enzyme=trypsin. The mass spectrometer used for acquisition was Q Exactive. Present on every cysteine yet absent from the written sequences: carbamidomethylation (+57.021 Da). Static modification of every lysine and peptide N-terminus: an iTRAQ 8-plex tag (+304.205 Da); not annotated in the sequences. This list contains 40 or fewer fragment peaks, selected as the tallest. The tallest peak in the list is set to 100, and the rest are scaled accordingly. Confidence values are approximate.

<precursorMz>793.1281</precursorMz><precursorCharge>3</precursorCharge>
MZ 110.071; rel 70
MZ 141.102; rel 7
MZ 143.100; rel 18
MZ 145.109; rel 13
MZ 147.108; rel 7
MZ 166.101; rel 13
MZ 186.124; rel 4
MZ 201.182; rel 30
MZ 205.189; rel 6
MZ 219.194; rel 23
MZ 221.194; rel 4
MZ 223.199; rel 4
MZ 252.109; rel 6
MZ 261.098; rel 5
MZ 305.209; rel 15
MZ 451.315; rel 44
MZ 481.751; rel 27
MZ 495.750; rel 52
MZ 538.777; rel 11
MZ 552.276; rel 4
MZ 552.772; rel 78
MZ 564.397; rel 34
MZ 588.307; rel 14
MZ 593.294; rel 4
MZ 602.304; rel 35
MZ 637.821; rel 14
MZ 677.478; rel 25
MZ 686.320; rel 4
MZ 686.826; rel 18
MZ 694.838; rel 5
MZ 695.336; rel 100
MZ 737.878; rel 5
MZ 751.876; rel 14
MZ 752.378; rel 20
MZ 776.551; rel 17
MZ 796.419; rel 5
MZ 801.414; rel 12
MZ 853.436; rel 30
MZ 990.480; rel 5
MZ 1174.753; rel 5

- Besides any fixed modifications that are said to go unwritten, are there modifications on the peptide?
  No reportable modification.

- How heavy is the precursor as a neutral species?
  Using (m/z − 1.00728) × 3, the mass is 2376.362 Da.

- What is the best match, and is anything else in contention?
  GTMTTGHNVADLVVILK, near certain

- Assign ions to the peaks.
  695.336 -> b11²⁺; 552.772 -> b8²⁺; 110.071 -> immonium H; 495.750 -> b7²⁺; 451.315 -> y1; 602.304 -> b9²⁺; 564.397 -> y2; 853.436 -> b6; 677.478 -> y3; 752.378 -> b12²⁺+i; 686.826 -> b11-NH3²⁺; 776.551 -> y4; 305.209 -> whole tag; 637.821 -> b10²⁺; 751.876 -> b12²⁺; 801.414 -> b13²⁺; 252.109 -> internal HN; 1174.753 -> y8; 990.480 -> b7; 796.419 -> b5; 686.320 -> b11-H2O²⁺; 593.294 -> b9-H2O²⁺